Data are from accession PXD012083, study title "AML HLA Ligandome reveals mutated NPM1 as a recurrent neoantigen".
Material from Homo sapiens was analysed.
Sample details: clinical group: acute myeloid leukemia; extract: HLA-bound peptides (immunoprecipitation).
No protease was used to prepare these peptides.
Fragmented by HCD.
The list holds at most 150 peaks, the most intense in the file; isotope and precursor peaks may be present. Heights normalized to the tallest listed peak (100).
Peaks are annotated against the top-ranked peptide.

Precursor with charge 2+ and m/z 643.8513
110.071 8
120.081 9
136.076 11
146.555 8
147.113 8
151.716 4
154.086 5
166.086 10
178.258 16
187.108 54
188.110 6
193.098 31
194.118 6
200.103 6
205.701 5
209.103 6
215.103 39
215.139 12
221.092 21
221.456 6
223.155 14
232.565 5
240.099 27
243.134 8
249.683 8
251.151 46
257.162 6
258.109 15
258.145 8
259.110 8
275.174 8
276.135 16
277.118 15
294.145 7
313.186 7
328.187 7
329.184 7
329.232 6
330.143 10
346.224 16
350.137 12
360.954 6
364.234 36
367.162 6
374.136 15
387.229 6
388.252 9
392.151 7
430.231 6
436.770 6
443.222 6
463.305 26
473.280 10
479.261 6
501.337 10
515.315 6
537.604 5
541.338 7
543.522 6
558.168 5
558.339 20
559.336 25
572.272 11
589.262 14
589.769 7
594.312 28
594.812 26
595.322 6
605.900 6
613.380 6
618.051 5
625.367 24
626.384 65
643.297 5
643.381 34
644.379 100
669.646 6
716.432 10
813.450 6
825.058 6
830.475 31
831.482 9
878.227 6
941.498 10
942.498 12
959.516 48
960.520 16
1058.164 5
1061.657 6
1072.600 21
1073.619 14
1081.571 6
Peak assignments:
y1 +K: 147.11
y2 +Q: 275.17
y3 +I: 388.25
y4 +I: 501.34
y6 +SQ: 716.43
y7 +N: 830.48
y8 +E: 959.52
y9 +I: 1072.60
b2 +DV: 215.10
b3 +I: 328.19
y2-H2O: 257.16
y2-NH3: 258.15
y7-NH3: 813.45
y8-H2O: 941.50
y8-NH3: 942.50
a2: 187.11
SQI internal: 329.18
NSQ internal: 330.14
NSQI internal: 443.22
a2 isotope: 188.11
y7 isotope: 831.48
y8 isotope: 960.52
Candidates:
#1 DVIENSQIIQK (confidence 99%)
PTMs: none; Bond coverage: 8 of 10; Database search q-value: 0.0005; Source protein: Exosome complex component RRP43 (EXOSC8, Q96B26); Species: Homo sapiens; Precursor neutral mass: 1285.688 Da